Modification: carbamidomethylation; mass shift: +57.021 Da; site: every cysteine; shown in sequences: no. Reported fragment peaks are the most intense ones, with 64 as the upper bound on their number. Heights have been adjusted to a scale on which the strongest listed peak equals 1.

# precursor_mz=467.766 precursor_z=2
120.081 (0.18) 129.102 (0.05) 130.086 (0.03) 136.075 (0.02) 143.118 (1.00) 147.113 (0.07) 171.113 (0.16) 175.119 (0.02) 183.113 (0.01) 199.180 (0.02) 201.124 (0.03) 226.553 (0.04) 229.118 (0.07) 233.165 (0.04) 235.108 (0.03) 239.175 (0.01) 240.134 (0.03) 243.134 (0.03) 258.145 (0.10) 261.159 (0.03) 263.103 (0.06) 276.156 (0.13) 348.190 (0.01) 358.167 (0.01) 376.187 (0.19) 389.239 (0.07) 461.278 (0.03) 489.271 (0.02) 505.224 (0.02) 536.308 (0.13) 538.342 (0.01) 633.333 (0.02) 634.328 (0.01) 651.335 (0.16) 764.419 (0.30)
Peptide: GILDFIEK, probability 0.99
PTMs: none
Theoretical neutral mass: 933.5171 Da
Intensity explained: 91%
Organism: Fervidobacterium pennivorans
Observed mass: 933.517 Da
Assignments:
120.081: F immonium
129.102: y1-H2O
130.086: y1-NH3
143.118: a2
147.113: y1
171.113: b2
201.124: int(LD-CO)
229.118: int(LD)
233.165: int(FI-CO)
235.108: int(DF-CO)
243.134: int(IE)
258.145: y2-H2O
261.159: int(FI)
263.103: int(DF)
276.156: y2
376.187: int(LDF)
389.239: y3
489.271: int(ILDF)
536.308: y4
651.335: y5
764.419: y6

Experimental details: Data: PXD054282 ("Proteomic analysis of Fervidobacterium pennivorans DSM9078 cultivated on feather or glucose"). Organism of origin: Fervidobacterium pennivorans DSM 9078. Experimental condition: strain: DSM 9078; genome: CP003260. Protein digestion was performed with trypsin. The mass spectrometer was Orbitrap Exploris 480.